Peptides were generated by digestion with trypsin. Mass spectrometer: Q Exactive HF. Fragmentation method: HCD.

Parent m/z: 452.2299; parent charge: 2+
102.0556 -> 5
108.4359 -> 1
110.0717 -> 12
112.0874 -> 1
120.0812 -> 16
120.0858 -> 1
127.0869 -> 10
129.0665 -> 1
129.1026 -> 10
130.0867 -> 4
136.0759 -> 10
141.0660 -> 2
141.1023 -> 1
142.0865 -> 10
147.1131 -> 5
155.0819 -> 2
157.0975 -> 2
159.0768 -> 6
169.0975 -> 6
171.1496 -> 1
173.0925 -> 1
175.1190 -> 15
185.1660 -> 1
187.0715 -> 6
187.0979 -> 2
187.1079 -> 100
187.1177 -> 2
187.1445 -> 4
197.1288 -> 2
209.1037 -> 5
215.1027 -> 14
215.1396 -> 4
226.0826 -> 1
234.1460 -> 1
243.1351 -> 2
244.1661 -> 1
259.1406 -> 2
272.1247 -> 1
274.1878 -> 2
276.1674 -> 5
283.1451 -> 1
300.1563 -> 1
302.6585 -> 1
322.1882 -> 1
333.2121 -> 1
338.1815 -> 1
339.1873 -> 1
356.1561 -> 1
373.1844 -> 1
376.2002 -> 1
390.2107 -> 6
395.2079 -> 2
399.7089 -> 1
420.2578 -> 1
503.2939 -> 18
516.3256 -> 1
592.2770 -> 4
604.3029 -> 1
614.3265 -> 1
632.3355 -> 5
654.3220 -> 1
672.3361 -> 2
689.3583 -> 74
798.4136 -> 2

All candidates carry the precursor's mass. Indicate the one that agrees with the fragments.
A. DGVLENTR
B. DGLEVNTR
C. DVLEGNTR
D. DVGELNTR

Chosen: D (DVGELNTR). The matched b and y ions number 5 for A, 3 for B, 5 for C and 8 for D.

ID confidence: 99%
Explained peaks:
102.06  immonium E
112.09  immonium R-NH3
129.10  internal VG-CO
157.10  internal VG
159.08  internal GE-CO
175.12  y1
187.07  internal GE
187.11  a2
215.10  b2
215.14  internal EL-CO
243.14  internal EL
259.14  y2-NH3
272.12  b3
276.17  y2
300.16  internal GEL
373.18  y3-NH3
390.21  y3
503.29  y4
614.33  y5-H2O
632.34  y5
672.34  y6-NH3
689.36  y6